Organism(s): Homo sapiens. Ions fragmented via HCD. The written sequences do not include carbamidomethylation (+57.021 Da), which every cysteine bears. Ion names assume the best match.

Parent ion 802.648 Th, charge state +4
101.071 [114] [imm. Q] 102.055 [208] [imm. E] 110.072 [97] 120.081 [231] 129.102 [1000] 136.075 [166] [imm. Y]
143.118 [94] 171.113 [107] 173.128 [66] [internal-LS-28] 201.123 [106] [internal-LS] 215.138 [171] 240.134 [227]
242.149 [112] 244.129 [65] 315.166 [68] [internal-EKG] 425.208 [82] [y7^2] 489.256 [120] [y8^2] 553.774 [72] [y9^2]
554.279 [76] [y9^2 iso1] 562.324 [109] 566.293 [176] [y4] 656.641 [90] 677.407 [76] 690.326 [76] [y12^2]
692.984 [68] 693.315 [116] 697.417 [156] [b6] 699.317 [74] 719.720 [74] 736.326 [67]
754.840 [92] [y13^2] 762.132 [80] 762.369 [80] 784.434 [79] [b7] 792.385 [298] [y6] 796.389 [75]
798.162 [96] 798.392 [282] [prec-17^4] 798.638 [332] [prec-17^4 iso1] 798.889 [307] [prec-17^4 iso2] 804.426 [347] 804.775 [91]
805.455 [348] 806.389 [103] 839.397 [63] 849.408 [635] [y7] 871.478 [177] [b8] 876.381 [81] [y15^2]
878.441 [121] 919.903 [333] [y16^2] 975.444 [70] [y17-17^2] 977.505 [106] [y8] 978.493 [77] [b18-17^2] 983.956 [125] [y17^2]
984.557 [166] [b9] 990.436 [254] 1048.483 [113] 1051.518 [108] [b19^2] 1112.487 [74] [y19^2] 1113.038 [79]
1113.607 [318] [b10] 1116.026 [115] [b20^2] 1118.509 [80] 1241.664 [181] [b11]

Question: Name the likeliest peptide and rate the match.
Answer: AAWRVLSSIEQKSNEEGSEEKGPEVREY, probability 99%

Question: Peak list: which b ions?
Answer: b6, b7, b8, b9, b10, b11, b19 and b20.

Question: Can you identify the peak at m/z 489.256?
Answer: m/z 489.256 is identified as y8^2, representing the last 8 residues (KGPEVREY), charge 2+.

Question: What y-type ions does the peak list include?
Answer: y4, y6, y7, y8, y9, y12, y13, y15, y16, y17 and y19.